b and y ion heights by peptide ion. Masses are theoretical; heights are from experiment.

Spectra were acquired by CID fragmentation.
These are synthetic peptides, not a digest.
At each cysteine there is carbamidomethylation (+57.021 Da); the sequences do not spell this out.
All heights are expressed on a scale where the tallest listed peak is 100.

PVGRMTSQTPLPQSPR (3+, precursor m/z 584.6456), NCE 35
175.119	2	y(1)
197.128	3	b(2)
244.135	4	y(4)++
254.150	1	b(3)
272.172	6	y(2)
292.661	29	y(5)++
349.203	1	y(6)++
359.204	7	y(3)
365.189	1	b(7)++
397.730	32	y(7)++
410.251	3	b(4)
429.219	16	b(8)++
448.253	19	y(8)++
479.742	40	b(9)++
487.262	8	y(4)
512.283	2	y(9)++
528.269	9	b(10)++
541.292	7	b(5)
584.315	3	y(5)
633.337	2	b(12)++
642.339	4	b(6)
671.843	1	y(12)++
697.399	12	y(6)
729.371	4	b(7)
740.882	3	b(14)++
778.404	35	y(14)++
789.409	2	b(15)++
794.452	100	y(7)
827.938	7	y(15)++
857.430	15	b(8)
895.500	9	y(8)
958.477	36	b(9)
1168.614	5	b(11)

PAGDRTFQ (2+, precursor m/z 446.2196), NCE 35
147.076	13	y(1)
169.097	22	b(2)
226.119	2	b(3)
249.127	1	b(5)++
294.145	5	y(2)
341.146	10	b(4)
373.185	11	b(7)++
397.693	1	y(7)++
497.247	4	b(5)
551.294	13	y(4)
598.294	5	b(6)
666.321	5	y(5)
723.342	100	y(6)
745.363	37	b(7)
794.379	49	y(7)

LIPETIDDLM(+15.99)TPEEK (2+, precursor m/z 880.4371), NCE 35
502.251	4	y(4)
603.298	2	y(5)
750.334	2	y(6)
767.353	100	y(13)++
863.418	2	y(7)
978.445	2	y(8)
1093.472	4	y(9)
1157.576	1	b(10)
1206.556	2	y(10)
1258.624	3	b(11)
1307.604	2	y(11)
1533.699	2	y(13)

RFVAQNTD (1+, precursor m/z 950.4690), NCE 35
304.177	3	b(2)
349.135	2	y(3)
403.245	8	b(3)
474.282	17	b(4)
477.194	2	y(4)
548.231	3	y(5)
602.341	20	b(5)
647.299	2	y(6)
716.384	28	b(6)
794.368	5	y(7)
817.432	100	b(7)

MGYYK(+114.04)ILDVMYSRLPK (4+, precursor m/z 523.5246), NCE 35
189.069	1	b(2)
200.799	1	y(5)+++
244.166	2	y(2)
352.133	7	b(3)
357.250	5	y(3)
370.199	2	y(9)+++
379.171	5	b(5)++
382.227	3	y(6)++
407.894	16	y(10)+++
435.713	9	b(6)++
445.588	3	y(11)+++
447.747	9	y(7)++
492.255	25	b(7)++
497.281	15	y(8)++
513.351	2	y(4)
515.196	16	b(4)
549.768	5	b(8)++
554.795	100	y(9)++
578.950	2	b(13)+++
580.655	9	y(13)+++
599.302	4	b(9)++
600.383	3	y(5)
611.337	64	y(10)++
616.644	6	b(14)+++
635.010	21	y(14)+++
648.995	1	b(15)+++
654.017	80	y(15)+++
664.823	1	b(10)++
667.879	36	y(11)++
757.334	6	b(5)
763.446	2	y(6)
870.418	12	b(6)

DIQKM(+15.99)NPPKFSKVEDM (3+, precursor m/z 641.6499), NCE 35
229.118	14	b(2)
265.085	11	y(2)
357.177	11	b(3)
394.128	4	y(3)
428.199	4	y(7)++
485.272	7	b(4)
492.247	11	y(8)++
493.196	7	y(4)
534.779	7	b(9)++
540.773	11	y(9)++
589.300	57	y(10)++
608.313	18	b(10)++
632.307	57	b(5)
651.829	7	b(11)++
708.323	11	y(6)
715.877	14	b(12)++
719.839	68	y(12)++
746.350	25	b(6)
765.411	29	b(13)++
783.886	100	y(13)++
829.932	39	b(14)++
843.403	7	b(7)
847.916	50	y(14)++
855.392	25	y(7)
887.446	14	b(15)++
983.487	4	y(8)
1080.539	7	y(9)
1177.592	4	y(10)

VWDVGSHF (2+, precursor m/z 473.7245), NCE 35
166.086	57	y(1)
286.155	39	b(2)
303.145	3	y(2)
390.177	68	y(3)
391.185	25	b(7)++
401.182	22	b(3)
424.190	5	y(7)++
447.199	23	y(4)
500.250	6	b(4)
546.267	17	y(5)
557.272	2	b(5)
644.304	2	b(6)
661.294	100	y(6)
781.363	55	b(7)
847.373	6	y(7)